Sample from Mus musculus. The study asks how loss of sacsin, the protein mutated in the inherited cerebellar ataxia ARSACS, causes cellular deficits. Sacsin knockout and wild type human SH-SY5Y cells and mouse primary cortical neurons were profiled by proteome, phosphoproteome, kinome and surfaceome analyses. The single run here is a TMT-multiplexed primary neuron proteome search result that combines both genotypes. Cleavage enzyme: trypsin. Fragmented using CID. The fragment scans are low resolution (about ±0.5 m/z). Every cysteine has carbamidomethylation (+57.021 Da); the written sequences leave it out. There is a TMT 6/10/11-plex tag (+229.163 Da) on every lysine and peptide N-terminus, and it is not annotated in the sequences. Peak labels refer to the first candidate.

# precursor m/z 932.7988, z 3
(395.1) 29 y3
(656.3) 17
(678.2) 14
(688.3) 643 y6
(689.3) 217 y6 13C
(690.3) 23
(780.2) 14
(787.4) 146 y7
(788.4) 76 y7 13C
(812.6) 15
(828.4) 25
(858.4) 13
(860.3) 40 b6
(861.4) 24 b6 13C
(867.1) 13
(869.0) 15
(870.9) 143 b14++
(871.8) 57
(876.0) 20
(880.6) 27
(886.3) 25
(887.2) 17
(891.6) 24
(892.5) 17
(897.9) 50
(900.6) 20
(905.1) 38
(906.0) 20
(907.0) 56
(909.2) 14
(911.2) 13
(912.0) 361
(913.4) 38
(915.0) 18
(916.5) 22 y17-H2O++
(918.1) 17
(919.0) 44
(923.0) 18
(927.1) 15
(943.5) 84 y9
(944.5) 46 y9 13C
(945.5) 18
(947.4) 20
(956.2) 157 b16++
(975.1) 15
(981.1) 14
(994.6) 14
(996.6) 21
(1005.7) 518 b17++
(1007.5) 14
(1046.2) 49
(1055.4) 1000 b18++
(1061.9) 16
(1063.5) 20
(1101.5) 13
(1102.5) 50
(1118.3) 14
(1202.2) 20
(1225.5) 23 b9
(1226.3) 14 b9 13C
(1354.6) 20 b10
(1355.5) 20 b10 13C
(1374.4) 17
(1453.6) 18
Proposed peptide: ISDSDISDYEVDDGIGVVPPVGYR (0.90)
Molecular formula: C120[13C]4H191N28[15N]O44
Taxon: Mus musculus